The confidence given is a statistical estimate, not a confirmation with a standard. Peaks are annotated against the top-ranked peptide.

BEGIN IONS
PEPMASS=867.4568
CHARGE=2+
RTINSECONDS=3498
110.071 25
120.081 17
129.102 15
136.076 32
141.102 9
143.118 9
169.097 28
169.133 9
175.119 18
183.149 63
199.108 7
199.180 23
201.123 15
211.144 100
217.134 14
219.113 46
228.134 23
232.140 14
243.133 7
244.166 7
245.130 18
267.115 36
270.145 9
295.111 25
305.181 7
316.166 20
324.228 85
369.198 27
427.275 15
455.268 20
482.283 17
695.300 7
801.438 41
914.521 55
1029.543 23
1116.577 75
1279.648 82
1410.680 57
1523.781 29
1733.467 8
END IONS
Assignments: 175.119 [y1] | 232.140 [y2] | 369.198 [y3] | 482.283 [y4] | 801.438 [y7] | 914.521 [y8] | 1029.543 [y9] | 1116.577 [y10] | 1279.648 [y11] | 1410.680 [y12] | 211.144 [b2] | 324.228 [b3] | 455.268 [b4] | 183.149 [a2] | 427.275 [a4] | 245.130 [int. LM] | 267.115 [int. MY-28] | 295.111 [int. MY] | 110.071 [imm(H)] | 136.076 [imm(Y)]
Leading candidate: PLLMYSDLGYVIHGR - almost certain, 99%
PTMs: none
Calculated mass: 1732.8971 Da
Cleavages seen: 11 of 14
Measured neutral mass: 1732.899 Da
Residues the ladder does not order: P1-L2, G9-V11

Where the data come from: Material from Homo sapiens was analysed. Fragmentation mode: HCD.